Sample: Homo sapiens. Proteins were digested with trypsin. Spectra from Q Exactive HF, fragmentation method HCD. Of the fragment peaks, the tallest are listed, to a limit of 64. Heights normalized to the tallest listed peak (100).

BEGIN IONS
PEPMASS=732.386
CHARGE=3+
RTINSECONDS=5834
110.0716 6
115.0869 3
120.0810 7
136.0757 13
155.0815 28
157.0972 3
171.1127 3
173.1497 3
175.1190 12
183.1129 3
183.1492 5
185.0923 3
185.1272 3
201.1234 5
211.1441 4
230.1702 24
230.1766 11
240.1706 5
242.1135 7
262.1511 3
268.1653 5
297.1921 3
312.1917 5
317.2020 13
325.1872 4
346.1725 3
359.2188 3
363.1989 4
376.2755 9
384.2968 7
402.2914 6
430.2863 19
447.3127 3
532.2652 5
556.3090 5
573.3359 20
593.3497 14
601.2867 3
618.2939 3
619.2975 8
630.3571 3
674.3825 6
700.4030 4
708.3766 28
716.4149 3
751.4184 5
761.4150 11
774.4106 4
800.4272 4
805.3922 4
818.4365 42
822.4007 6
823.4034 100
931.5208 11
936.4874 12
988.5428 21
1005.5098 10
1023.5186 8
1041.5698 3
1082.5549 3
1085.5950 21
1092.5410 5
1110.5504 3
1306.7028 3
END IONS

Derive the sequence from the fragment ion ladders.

The neutral mass is 2194.136 Da for the 3+ precursor at m/z 732.386.

y ladder, starting at 19.018 for water plus a proton, read from the C-terminus:
y1 175.1190: +156.1012 = R
y2 262.1511: +87.0321 = S
y3 363.1989: +101.0478 = T
y5 573.3359: +210.1370 = possibly L/I + P
y6 674.3825: +101.0466 = T
y7 761.4150: +87.0325 = S
y8 818.4365: +57.0215 = G
y9 931.5208: +113.0843 = L/I
y10 988.5428: +57.0220 = G
y11 1085.5950: +97.0522 = P
The whole peptide (MH+) lies 1109.55 above the last y ion, matching a gap of unknown composition

In the b series, reading runs from the N-terminus and begins at a proton (1.007):
b1 317.2020: +316.1947 = S with the terminal +229.16
b2 430.2863: +113.0843 = L/I
b3 593.3497: +163.0634 = Y
b4 708.3766: +115.0269 = D
b5 823.4034: +115.0268 = D
b6 936.4874: +113.0840 = L/I
b7 1023.5186: +87.0312 = S
b8 1110.5504: +87.0318 = S

What the steps support is (+229.16)-SLYDDLSSPGLGST[210.1370]TSR; they leave the rest open. Leu and Ile weigh the same, so both are written L.

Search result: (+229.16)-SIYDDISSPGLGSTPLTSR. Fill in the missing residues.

210.1370 = PL (calculated 210.137)
Total: 2194.132 Da calculated, 2194.136 Da from the precursor.

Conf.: firm
Identified fragments: 136.0757 is imm. Y | 155.0815 is internal PG | 157.0972 is internal SP-CO | 171.1127 is internal GL | 175.1190 is y1 | 183.1129 is internal IS-H2O | 183.1492 is internal PL-CO | 185.0923 is internal SP | 201.1234 is internal IS | 211.1441 is internal PL | 230.1702 is tag ion | 242.1135 is internal SPG | 262.1511 is y2 | 268.1653 is internal PGL | 312.1917 is internal TPL | 317.2020 is b1 | 325.1872 is internal PGLG | 346.1725 is y3-NH3 | 363.1989 is y3 | 402.2914 is a2 | 430.2863 is b2 | 556.3090 is y5-NH3 | 573.3359 is y5 | 593.3497 is b3 | 674.3825 is y6 | 708.3766 is b4 | 761.4150 is y7 | 800.4272 is y8-H2O | 805.3922 is b5-H2O | 818.4365 is y8 | 823.4034 is b5 | 931.5208 is y9 | 936.4874 is b6 | 988.5428 is y10 | 1005.5098 is b7-H2O | 1023.5186 is b7 | 1082.5549 is a8 | 1085.5950 is y11 | 1092.5410 is b8-H2O | 1110.5504 is b8